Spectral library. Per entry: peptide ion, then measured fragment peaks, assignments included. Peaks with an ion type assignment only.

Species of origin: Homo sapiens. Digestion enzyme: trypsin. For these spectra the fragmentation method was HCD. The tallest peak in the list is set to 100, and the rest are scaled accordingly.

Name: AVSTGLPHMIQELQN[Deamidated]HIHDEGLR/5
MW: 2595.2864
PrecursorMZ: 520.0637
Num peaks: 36
110.07 9 Imm-H
143.12 100 a2
161.09 23 int(ST-CO)
171.08 7 int(ST-H2O)
171.11 33 b2
175.12 9 y1
189.09 19 int(ST)
207.12 5 int(PH-CO)
228.10 12 int(STG-H2O)
235.12 27 int(PH)
242.15 6 int(IQ)
246.11 5 int(STG)
345.22 9 y3
474.27 19 y4
488.75 24 y8^2
537.25 7 y9-H2O^2
546.26 15 y9^2
589.29 13 y5
601.29 13 y10-H2O^2
601.78 27 y10-NH3^2
610.30 6 y10^2
657.66 8 y16^3
666.83 12 y11^2
690.00 39 y17^3
726.35 33 y6
731.36 11 y12^2
736.34 7 int(PHMIQE)
746.70 15 y19^3
786.88 11 y13-NH3^2
839.43 17 y7
851.93 7 y14^2
852.43 12 y14^2 M+1
908.44 6 y15-H2O^2
917.44 14 y15^2
976.50 9 y8
1091.52 10 y9
Match probability: 98%

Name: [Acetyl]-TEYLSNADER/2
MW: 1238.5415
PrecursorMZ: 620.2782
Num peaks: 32
102.06 51 Imm-E
112.09 2 Imm-R-NH3
116.07 7 a1
136.08 100 Imm-Y
144.07 12 b1
158.09 3 y1-NH3
175.12 29 y1
183.11 3 int(LS-H2O)
201.12 8 int(LS)
217.08 5 int(DE-CO)
245.08 4 int(DE)
249.16 10 int(YL-CO)
255.10 81 b2-H2O
265.12 13 int(EY-CO)
273.11 19 b2
277.15 4 int(YL)
286.15 5 y2-H2O
287.13 3 y2-NH3
293.11 4 int(EY)
304.16 64 y2
402.16 3 y3-NH3
408.18 8 a3
419.19 6 y3
436.17 17 b3
604.27 17 y5
673.29 2 y6-H2O
674.27 5 y6-NH3
691.30 82 y6
786.37 4 y7-H2O
787.35 5 y7-NH3
804.38 45 y7
967.44 17 y8
Match probability: 99%

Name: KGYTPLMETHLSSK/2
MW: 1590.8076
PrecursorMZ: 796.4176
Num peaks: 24
110.07 19 Imm-H
129.10 57 y1-H2O
130.09 9 y1-NH3
136.08 21 Imm-Y
147.11 27 y1
234.15 19 y2
321.18 43 y3
432.23 70 b4-H2O
434.26 9 y4
450.24 42 b4
571.31 10 y5
571.80 24 y10^2
672.38 18 y6
723.36 11 b13^2
723.86 11 y13-NH3^2
732.37 23 y13^2
774.40 24 b7-NH3
787.42 53 parent-H2O^2
801.41 11 y7
1124.58 10 y10-H2O
1142.60 100 y10
1243.64 21 y11
1271.66 24 b11
1463.72 11 y13
Match probability: 99%